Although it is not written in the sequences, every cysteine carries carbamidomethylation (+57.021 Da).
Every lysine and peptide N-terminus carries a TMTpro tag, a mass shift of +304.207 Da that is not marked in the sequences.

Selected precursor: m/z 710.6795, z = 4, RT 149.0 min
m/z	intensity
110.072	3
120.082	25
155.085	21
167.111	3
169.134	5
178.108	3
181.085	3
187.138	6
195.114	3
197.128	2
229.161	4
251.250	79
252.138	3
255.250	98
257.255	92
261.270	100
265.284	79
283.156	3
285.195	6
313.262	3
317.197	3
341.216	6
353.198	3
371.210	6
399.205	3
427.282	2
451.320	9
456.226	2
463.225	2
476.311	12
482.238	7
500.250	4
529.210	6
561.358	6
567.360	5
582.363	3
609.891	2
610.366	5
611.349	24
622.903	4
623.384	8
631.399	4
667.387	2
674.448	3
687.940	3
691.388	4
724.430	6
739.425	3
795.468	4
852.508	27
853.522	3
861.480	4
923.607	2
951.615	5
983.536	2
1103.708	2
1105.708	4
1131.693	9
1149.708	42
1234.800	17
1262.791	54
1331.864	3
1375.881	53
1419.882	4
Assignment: KDVPTILPPGFTIGAICK
Estimated probability: 99%
Error: +0.9 ppm
Backbone bonds with an ion: 9 of 17
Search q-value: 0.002
Neutral mass: 2838.689 Da
Cleavage: one end was not made by the enzyme
Fragment annotation: immonium F at 120.082 | internal PPGF at 399.205 | y1 at 451.320 | b3++ at 476.311 | internal PPGFT at 500.250 | y2 at 611.349 | b6-H2O++ at 622.903 | b6-NH3++ at 623.384 | y3 at 724.430 | y4 at 795.468 | y5 at 852.508 | a3 at 923.607 | b3 at 951.615 | b5-H2O at 1131.693 | b5 at 1149.708 | a6 at 1234.800 | b6 at 1262.791 | b7 at 1375.881

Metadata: Derived from Cricetulus griseus. Sample conditions: run type: fraction series; strain: CHO-K1 GS; material: cells; extract: tryptic peptides, high pH reversed-phase fraction; fraction: fraction 4. The peptides result from digestion with trypsin. Data were collected on timsTOF Pro.